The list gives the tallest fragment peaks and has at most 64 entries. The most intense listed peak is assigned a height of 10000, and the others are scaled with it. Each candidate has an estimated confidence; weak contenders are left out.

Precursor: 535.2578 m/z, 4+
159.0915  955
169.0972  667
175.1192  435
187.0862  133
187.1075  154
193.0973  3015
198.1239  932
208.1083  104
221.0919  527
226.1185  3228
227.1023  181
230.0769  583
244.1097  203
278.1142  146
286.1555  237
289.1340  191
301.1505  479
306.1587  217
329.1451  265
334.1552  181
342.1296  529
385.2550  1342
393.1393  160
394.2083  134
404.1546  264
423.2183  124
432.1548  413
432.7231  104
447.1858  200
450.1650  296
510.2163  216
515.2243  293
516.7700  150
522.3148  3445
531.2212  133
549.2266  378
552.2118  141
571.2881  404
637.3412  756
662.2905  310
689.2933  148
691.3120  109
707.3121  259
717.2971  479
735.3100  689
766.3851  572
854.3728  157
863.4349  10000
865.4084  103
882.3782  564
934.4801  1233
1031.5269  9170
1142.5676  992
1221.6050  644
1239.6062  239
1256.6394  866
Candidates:
- GYGGDVWFPQPAPEDHPLR - 0.99
PTMs: none; Precursor error: +0.2 ppm; Backbone bonds with an ion: 14 of 18; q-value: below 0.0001; Source protein: Formate dehydrogenase (SMACR_02657, A0A8S9A2M9); Location: 352-370; Measured neutral mass: 2137.002 Da
Ion assignments: 159.0915 -> imm(W), 169.0972 -> internal PA, 175.1192 -> y1, 193.0973 -> a2, 198.1239 -> internal PQ-CO, 221.0919 -> b2, 226.1185 -> internal PQ, 227.1023 -> internal PE, 230.0769 -> internal GGD, 278.1142 -> b3, 286.1555 -> internal VW, 306.1587 -> internal WF-CO, 329.1451 -> internal GGDV, 334.1552 -> internal WF, 342.1296 -> internal PED, 385.2550 -> y3, 393.1393 -> internal YGGD, 394.2083 -> internal PQPA, 423.2183 -> y7-H2O 2+, 432.1548 -> b5-H2O, 450.1650 -> b5, 510.2163 -> internal PAPED, 522.3148 -> y4, 531.2212 -> b6-H2O, 549.2266 -> b6, 571.2881 -> y10-H2O 2+, 637.3412 -> y5, 707.3121 -> a7, 717.2971 -> b7-H2O, 735.3100 -> b7, 766.3851 -> y6, 863.4349 -> y7, 882.3782 -> b8, 934.4801 -> y8, 1031.5269 -> y9, 1142.5676 -> y10-NH3, 1239.6062 -> y11-NH3, 1256.6394 -> y11

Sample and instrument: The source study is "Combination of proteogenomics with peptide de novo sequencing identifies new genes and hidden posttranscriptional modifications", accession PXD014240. The material is from Sordaria macrospora. Sample conditions: strain: R19027 (wild type); genotype: wild type; genome: PRJNA391581; material: mycelium; time: 7 days; medium: BMM liquid medium; method: trypsin digestion, pH 8. Proteolysis: trypsin.